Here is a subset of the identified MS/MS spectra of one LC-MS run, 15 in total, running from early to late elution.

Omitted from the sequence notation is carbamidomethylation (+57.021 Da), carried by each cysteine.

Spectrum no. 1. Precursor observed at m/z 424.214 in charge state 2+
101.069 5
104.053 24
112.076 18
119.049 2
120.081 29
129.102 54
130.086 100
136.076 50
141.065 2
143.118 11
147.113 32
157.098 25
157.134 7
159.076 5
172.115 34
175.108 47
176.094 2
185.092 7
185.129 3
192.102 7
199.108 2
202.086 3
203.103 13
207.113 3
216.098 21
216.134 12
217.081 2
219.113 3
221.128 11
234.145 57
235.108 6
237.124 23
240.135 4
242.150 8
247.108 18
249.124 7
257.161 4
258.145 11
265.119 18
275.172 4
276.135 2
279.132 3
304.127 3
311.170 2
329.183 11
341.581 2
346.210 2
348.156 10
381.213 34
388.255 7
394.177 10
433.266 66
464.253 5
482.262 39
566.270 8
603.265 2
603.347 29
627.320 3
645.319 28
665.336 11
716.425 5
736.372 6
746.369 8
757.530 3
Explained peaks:
  147.113 y1+ +K
  234.145 y2+ +S
  381.213 y3+ +F
  482.262 y4+ +T
  645.319 y5+ +Y
  746.369 y6+ +T
  203.103 b2+ +TT
  129.102 y1-H2O+
  130.086 y1-NH3+
  216.134 y2-H2O+
  464.253 y4-H2O+
  627.320 y5-H2O+
  185.092 b2-H2O+
  348.156 b3-H2O+
  175.108 a2+
  207.113 internal FS-CO
  221.128 internal TF-CO
  235.108 internal FS
  237.124 internal TY-CO
  247.108 internal TY-H2O
  249.124 internal TF
  265.119 internal TY
  120.081 imm. F
  136.076 imm. Y
Rank 1: TTYTFSK [confident]
Share of listed intensity explained: 62%; Bonds covered: 6 of 6; Protein match: Acetamidase/formamidase (TPE_1008, S6A8A8); Stretches of unproven order: none

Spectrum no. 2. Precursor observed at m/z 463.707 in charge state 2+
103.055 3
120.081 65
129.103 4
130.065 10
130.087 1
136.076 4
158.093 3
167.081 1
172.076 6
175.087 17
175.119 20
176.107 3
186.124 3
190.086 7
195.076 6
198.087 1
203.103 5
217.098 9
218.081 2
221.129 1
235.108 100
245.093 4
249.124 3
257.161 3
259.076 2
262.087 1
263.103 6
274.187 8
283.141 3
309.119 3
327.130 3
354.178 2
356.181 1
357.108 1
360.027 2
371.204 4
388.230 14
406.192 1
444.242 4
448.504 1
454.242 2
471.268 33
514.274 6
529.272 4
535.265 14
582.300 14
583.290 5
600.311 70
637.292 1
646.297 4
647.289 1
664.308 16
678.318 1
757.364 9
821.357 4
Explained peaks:
  175.119 y1+ +R
  274.187 y2+ +V
  388.230 y3+ +N
  535.265 y4+ +M[Oxidation]
  664.308 y5+ +E
  406.192 y6++ +F
  263.103 b2+ +DF
  158.093 y1-NH3+
  257.161 y2-NH3+
  371.204 y3-NH3+
  471.268 y4-CH4SO+
  600.311 y5-CH4SO+
  646.297 y5-H2O+
  245.093 b2-H2O+
  235.108 a2+
  262.087 internal M[Oxidation]N
  120.081 imm. F
Rank 1: DFEM[Oxidation]NVR [confident]
Share of listed intensity explained: 70%; Bonds covered: 6 of 6; Protein match: Formate--tetrahydrofolate ligase (fhs, S6A2T9); Stretches of unproven order: none

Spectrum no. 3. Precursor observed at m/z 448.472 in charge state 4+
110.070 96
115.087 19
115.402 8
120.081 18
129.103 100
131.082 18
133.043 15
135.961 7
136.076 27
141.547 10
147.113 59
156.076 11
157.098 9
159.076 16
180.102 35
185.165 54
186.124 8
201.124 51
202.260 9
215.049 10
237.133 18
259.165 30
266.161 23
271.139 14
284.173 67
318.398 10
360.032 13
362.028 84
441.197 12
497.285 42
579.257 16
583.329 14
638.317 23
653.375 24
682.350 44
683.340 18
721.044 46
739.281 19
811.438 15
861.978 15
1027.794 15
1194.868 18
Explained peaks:
  147.113 y1+ +K
  284.173 y2+ +H
  497.285 y4+ +NV
  653.375 y6+ +GV
  811.438 y8+ +SA
  739.281 b7+
  129.103 y1-H2O+
  266.161 y2-H2O+
  271.139 internal GVN
  110.070 imm. H
  133.043 imm. C(cam)
Rank 1: ACGEHPSAVASAGVNVHK [probable]
Share of listed intensity explained: 41%; Bonds covered: 6 of 17; Protein match: ABC transporter permease (TPE_1414, S6A8I9); Stretches of unproven order: A1-S7, A8-A10, S11-A12, G13-V14, N15-V16

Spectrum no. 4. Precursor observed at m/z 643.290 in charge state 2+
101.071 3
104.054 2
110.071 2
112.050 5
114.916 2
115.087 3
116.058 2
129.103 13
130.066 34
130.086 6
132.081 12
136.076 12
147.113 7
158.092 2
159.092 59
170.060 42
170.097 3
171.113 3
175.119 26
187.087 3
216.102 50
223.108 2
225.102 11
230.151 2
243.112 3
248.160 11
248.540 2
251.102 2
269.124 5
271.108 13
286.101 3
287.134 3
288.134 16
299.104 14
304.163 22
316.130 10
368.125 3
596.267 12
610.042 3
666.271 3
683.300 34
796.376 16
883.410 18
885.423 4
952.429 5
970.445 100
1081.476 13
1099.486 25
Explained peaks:
  175.119 y1+ +R
  304.163 y2+ +E
  596.267 y4+ +YE
  683.300 y5+ +S
  796.376 y6+ +I
  883.410 y7+ +S
  970.445 y8+ +S
  1099.486 y9+ +E
  316.130 b2+ +WE
  158.092 y1-NH3+
  287.134 y2-NH3+
  666.271 y5-NH3+
  952.429 y8-H2O+
  1081.476 y9-H2O+
  288.134 a2+
  223.108 internal SY-CO
  251.102 internal SY
  136.076 imm. Y
  159.092 imm. W
Rank 1: WESSISYEER [confident]
Share of listed intensity explained: 59%; Bonds covered: 8 of 9; Protein match: DUF2764 family protein (TPE_1504, S6A8K7); Stretches of unproven order: Y7-E8

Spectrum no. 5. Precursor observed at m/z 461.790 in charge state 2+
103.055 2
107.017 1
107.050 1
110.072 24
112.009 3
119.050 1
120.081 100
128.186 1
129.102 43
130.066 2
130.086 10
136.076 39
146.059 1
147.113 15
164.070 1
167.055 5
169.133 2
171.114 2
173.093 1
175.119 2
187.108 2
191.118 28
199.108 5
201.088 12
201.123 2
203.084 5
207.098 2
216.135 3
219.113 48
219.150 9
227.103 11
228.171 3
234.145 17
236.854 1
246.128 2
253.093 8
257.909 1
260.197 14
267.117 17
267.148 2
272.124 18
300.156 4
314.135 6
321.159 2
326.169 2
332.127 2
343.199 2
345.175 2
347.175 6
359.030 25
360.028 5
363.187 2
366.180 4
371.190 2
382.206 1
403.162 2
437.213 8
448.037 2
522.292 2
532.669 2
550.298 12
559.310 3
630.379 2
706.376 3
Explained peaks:
  147.113 y1+ +K
  260.197 y2+ +I
  253.093 b2+ +HD
  366.180 b3+ +L
  437.213 b4+ +A
  219.113 b4++
  550.298 b5+ +L
  129.102 y1-H2O+
  130.086 y1-NH3+
  300.156 internal DLA
  110.072 imm. H
Rank 1: HDLALIIK [probable]
Share of listed intensity explained: 33%; Bonds covered: 6 of 7; Stretches of unproven order: H1-D2

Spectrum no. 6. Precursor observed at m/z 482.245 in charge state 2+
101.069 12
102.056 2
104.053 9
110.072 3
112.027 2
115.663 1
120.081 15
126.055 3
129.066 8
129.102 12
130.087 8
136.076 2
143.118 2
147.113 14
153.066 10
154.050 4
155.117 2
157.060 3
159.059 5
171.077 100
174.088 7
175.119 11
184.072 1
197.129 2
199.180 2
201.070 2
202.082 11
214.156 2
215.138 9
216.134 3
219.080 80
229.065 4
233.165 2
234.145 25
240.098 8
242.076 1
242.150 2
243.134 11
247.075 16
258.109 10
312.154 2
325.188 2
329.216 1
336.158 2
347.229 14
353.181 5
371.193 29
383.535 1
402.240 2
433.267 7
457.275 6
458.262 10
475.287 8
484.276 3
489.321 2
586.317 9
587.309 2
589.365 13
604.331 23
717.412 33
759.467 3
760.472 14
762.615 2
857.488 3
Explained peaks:
  147.113 y1+ +K
  234.145 y2+ +S
  347.229 y3+ +L
  475.287 y4+ +Q
  604.331 y5+ +E
  717.412 y6+ +L
  247.075 b2+ +DM
  129.102 y1-H2O+
  130.087 y1-NH3+
  216.134 y2-H2O+
  329.216 y3-H2O+
  457.275 y4-H2O+
  458.262 y4-NH3+
  586.317 y5-H2O+
  587.309 y5-NH3+
  229.065 b2-H2O+
  219.080 a2+
  214.156 internal QL-CO
  215.138 internal LE-CO
  240.098 internal EQ-H2O
  242.150 internal QL
  243.134 internal LE
  258.109 internal EQ
  353.181 internal LEQ-H2O
  371.193 internal LEQ
  484.276 internal LEQL
  102.056 imm. E
  104.053 imm. M
Rank 1: DMLEQLSK [confident]
Share of listed intensity explained: 58%; Bonds covered: 6 of 7; Protein match: Threonine dehydrogenase (kbl, S6A928); Stretches of unproven order: D1-M2

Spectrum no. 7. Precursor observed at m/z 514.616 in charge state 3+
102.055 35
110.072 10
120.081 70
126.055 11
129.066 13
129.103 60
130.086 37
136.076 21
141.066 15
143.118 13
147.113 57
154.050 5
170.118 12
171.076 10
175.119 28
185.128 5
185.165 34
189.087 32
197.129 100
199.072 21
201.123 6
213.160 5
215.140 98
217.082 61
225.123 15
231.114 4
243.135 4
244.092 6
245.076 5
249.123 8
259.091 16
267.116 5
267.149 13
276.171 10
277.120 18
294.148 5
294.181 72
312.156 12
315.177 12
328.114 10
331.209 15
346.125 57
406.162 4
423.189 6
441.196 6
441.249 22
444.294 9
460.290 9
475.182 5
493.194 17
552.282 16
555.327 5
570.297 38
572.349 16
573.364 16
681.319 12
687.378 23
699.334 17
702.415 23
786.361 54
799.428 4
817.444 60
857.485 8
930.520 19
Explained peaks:
  175.119 y1+ +R
  331.209 y3+ +GV
  444.294 y4+ +L
  572.349 y5+ +Q
  687.378 y6+ +D
  857.485 y8+ +AV
  185.128 b2+ +LA
  555.327 y5-NH3+
Rank 1: LANDTAVAVDQLGVR [probable]
Share of listed intensity explained: 7%; Bonds covered: 7 of 14; Stretches of unproven order: L1-A2, N3-V7, A8-V9, G13-V14

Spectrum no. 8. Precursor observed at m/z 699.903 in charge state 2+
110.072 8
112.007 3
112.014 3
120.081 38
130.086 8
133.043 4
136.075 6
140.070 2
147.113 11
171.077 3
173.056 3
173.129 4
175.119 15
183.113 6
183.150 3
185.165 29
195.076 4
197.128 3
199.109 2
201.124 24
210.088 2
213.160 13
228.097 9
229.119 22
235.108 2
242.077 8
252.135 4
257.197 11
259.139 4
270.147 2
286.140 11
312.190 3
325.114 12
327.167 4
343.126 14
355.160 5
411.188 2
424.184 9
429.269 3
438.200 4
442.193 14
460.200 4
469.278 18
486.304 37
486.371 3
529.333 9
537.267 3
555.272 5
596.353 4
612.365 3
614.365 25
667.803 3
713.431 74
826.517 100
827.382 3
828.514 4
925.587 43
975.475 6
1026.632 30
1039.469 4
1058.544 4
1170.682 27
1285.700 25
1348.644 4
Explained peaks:
  175.119 y1+ +R
  486.304 y4+ +PLT
  614.365 y5+ +Q
  713.431 y6+ +V
  826.517 y7+ +I
  925.587 y8+ +V
  1026.632 y9+ +T
  1170.682 y11+ +GS
  229.119 b2+ +ID
  286.140 b3+ +G
  259.139 y2-NH3+
  469.278 y4-NH3+
  596.353 y5-H2O+
  355.160 b4-H2O+
  201.124 a2+
  173.056 internal DG
  185.165 internal VI-CO
  213.160 internal VI
  312.190 internal PLT
Rank 1: IDGSTVIVQPLTR [confident]
Share of listed intensity explained: 63%; Bonds covered: 9 of 12; Protein match: FecR protein domain-containing protein (TPE_2136, S5ZW88); Stretches of unproven order: I1-D2, P10-T12

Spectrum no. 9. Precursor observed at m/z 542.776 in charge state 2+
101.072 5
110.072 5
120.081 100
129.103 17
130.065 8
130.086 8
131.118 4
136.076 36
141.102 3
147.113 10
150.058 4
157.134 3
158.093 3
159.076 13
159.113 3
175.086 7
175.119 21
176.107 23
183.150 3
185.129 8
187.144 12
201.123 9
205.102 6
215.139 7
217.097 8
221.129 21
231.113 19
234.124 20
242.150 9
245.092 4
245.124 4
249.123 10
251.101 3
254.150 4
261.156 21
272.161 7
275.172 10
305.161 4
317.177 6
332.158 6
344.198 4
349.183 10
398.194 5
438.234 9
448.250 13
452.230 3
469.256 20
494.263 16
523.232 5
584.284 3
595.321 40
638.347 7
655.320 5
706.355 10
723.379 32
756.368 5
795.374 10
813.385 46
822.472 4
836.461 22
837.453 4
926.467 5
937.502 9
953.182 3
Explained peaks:
  175.119 y1+ +R
  469.256 y3+ +FF
  584.284 y4+ +D
  655.320 y5+ +A
  756.368 y6+ +T
  813.385 y7+ +G
  926.467 y8+ +L
  159.076 b2+ +SA
  272.161 b3+ +L
  158.093 y1-NH3+
  305.161 y2-NH3+
  452.230 y3-NH3+
  795.374 y7-H2O+
  398.194 y7-H2O++
  254.150 b3-H2O+
  242.150 internal ALG
  120.081 imm. F
Rank 1: SALGTADFFR [confident]
Share of listed intensity explained: 34%; Bonds covered: 7 of 9; Protein match: Peptidyl-tRNA hydrolase (pth, S5ZQ20); Stretches of unproven order: S1-A2
Likely also present: FTLQFVSSR, 2+, precursor 542.80. Ions: b2+ 249.123, y3+ 349.183, y4+ 448.250, y5+ 595.321, y6+ 723.379, y7+ 836.461

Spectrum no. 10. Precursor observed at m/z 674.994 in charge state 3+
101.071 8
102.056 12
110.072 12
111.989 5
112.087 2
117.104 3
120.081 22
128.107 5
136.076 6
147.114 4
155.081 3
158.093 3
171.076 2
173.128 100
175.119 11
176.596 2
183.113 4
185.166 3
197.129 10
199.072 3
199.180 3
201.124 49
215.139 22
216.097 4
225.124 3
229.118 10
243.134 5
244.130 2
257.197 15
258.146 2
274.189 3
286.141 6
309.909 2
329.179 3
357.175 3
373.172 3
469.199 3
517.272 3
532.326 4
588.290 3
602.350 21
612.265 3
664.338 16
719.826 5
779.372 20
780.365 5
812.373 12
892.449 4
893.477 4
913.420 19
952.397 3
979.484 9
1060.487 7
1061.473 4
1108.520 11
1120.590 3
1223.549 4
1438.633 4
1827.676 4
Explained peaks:
  175.119 y1+ +R
  588.290 y6+
  812.373 y8+ +HS
  913.420 y9+ +T
  1060.487 y10+ +F
  1223.549 y11+ +Y
  1438.633 y13+ +TN
  719.826 y13++
  201.124 b2+ +TV
  158.093 y1-NH3+
  183.113 b2-H2O+
  173.128 a2+
  216.097 internal TN
  229.118 internal ID
  258.146 internal GVT
  286.141 internal IDG
  373.172 internal DGVT
  110.072 imm. H
  112.087 imm. R-NH3
  120.081 imm. F
  136.076 imm. Y
Rank 1: TVIDGVTNYFTHSNGNAGR [probable]
Share of listed intensity explained: 55%; Bonds covered: 8 of 18; Protein match: Cysteine desulfurase (TPE_0457, S5ZY64); Stretches of unproven order: T1-V2, I3-V6, T7-N8, H12-S13, N14-G18
Likely also present: ELESLDFNEVR, 2+, precursor 675.83. Ions: b2+ 243.134, y4+ 517.272, y5+ 664.338, y6+ 779.372, y7+ 892.449, y8+ 979.484, y9+ 1108.520

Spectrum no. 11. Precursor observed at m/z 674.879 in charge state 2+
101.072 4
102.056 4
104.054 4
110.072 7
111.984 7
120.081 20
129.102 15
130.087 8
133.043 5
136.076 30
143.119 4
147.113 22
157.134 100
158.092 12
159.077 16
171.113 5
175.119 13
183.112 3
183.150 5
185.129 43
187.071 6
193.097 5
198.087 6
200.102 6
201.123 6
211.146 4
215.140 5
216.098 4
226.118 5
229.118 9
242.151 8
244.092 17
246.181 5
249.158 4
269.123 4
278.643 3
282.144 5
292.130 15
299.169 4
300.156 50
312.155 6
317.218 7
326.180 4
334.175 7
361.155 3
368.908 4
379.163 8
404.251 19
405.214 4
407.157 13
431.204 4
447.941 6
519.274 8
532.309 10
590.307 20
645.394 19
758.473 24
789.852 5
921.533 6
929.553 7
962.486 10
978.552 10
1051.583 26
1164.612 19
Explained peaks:
  147.113 y1+ +K
  246.181 y2+ +V
  317.218 y3+ +A
  404.251 y4+ +S
  532.309 y5+ +Q
  645.394 y6+ +I
  758.473 y7+ +I
  921.533 y8+ +Y
  978.552 y9+ +G
  185.129 b2+ +AL
  300.156 b3+ +D
  129.102 y1-H2O+
  130.087 y1-NH3+
  282.144 b3-H2O+
  157.134 a2+
  143.119 internal AV-CO
  159.077 internal SA
  171.113 internal AV
  187.071 internal DA
  198.087 internal QS-H2O
  201.123 internal LD-CO
  216.098 internal QS
  229.118 internal LD
  242.151 internal IQ
  244.092 internal DAG
  292.130 internal AGY
  334.175 internal GYI
  405.214 internal AGYI
  407.157 internal DAGY
  101.072 imm. Q
  136.076 imm. Y
Rank 1: ALDAGYIIQSAVK [confident]
Share of listed intensity explained: 67%; Bonds covered: 11 of 12; Protein match: DHH super, subfamily 1 (TPE_1030, S6A3F9); Stretches of unproven order: A1-L2

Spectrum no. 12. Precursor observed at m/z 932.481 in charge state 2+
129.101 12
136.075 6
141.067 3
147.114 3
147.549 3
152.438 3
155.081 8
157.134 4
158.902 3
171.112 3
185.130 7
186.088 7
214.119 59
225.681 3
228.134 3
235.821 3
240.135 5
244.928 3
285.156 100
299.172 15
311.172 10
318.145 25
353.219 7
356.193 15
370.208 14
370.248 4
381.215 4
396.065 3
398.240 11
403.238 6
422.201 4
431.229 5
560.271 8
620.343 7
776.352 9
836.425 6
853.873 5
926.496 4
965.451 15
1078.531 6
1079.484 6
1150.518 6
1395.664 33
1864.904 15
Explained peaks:
  147.114 y1+ +K
  620.343 y6+
  836.425 y8+ +TD
  965.451 y9+ +E
  1078.531 y10+ +I
  1395.664 y13+ +PGY
  214.119 b2+ +VN
  285.156 b3+ +A
  398.240 b4+ +I
  129.101 y1-H2O+
  370.248 y4-H2O+
  381.215 b4-NH3+
  155.081 internal PG
  157.134 internal AI-CO
  171.112 internal AV
  185.130 internal AI
  186.088 internal NA
  299.172 internal NAI
  318.145 internal PGY
  353.219 internal AIAP
  370.208 internal NAIA
  431.229 internal PGYI
  560.271 internal PGYIE
  136.075 imm. Y
Rank 1: VNAIAPGYIETDMTAAVK [confident]
Share of listed intensity explained: 77%; Bonds covered: 9 of 17; Protein match: 3-oxoacyl-[acyl-carrier-protein] reductase (TPE_2030, S6A8V8); Stretches of unproven order: V1-N2, P6-Y8, T11-D12, M13-V17

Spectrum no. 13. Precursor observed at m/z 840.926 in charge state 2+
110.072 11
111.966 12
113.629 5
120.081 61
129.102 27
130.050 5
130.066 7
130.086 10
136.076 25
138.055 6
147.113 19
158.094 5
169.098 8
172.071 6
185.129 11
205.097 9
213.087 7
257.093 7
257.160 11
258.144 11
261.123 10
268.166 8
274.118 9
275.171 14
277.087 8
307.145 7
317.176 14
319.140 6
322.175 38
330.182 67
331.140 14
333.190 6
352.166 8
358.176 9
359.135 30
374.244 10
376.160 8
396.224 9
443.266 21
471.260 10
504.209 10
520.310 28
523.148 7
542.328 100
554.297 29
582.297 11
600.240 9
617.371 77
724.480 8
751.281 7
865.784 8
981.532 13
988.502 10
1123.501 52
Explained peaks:
  147.113 y1+ +K
  275.171 y2+ +Q
  542.328 y5+ +PAV
  988.502 y9+
  172.071 b2+ +GN
  319.140 b3+ +F
  376.160 b4+ +G
  129.102 y1-H2O+
  130.086 y1-NH3+
  257.160 y2-H2O+
  258.144 y2-NH3+
  981.532 y10-CH4SO+
  359.135 b4-NH3+
  268.166 internal PAV
  352.166 internal FGF
  396.224 internal PAVQ
  120.081 imm. F
Rank 1: GNFGFIGGM[Oxidation]EIPAVQK [confident]
Share of listed intensity explained: 37%; Bonds covered: 7 of 15; Protein match: Membrane lipoprotein TmpC (TPE_1411, S6A3W3); Stretches of unproven order: G1-N2, F5-G7, G8-I11, P12-V14

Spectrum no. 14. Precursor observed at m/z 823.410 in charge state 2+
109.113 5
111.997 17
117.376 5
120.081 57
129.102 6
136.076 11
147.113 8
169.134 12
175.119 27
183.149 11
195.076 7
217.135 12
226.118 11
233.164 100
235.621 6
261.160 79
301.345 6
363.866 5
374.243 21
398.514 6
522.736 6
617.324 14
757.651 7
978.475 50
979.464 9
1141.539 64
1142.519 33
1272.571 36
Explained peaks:
  175.119 y1+ +R
  978.475 y9+
  1141.539 y10+ +Y
  1272.571 y11+ +M
  261.160 b2+ +FI
  374.243 b3+ +L
  233.164 a2+
  120.081 imm. F
  136.076 imm. Y
Rank 1: FILMYGSTAMNIER [probable]
Share of listed intensity explained: 70%; Bonds covered: 5 of 13; Protein match: Pyruvate, phosphate dikinase (ppdK, S6A7V9); Stretches of unproven order: F1-I2, G6-E13

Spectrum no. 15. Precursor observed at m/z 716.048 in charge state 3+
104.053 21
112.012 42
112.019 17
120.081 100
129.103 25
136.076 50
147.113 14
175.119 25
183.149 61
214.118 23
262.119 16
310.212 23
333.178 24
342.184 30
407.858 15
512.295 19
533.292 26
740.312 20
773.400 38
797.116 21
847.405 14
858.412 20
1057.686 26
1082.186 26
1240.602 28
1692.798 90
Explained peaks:
  147.113 y1+ +K
  333.178 y3+ +AD
  533.292 y5+ +SI
  342.184 b3+ +MPL
  512.295 b5+ +VA
  773.400 b7+ +FN
  129.103 y1-H2O+
  858.412 y8-NH3+
  310.212 internal PLV
  104.053 imm. M
  120.081 imm. F
Rank 1: MPLVAFNVNLATNDLSIADK [probable]
Share of listed intensity explained: 42%; Bonds covered: 6 of 19; Protein match: glutamate formimidoyltransferase (TPE_0827, S5ZYW3); Stretches of unproven order: M1-L3, V4-A5, F6-N7, V8-L15, S16-I17, A18-D19

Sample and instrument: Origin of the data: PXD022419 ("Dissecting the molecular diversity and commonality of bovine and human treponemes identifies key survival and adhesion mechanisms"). Digested with trypsin. Acquired on Q Exactive.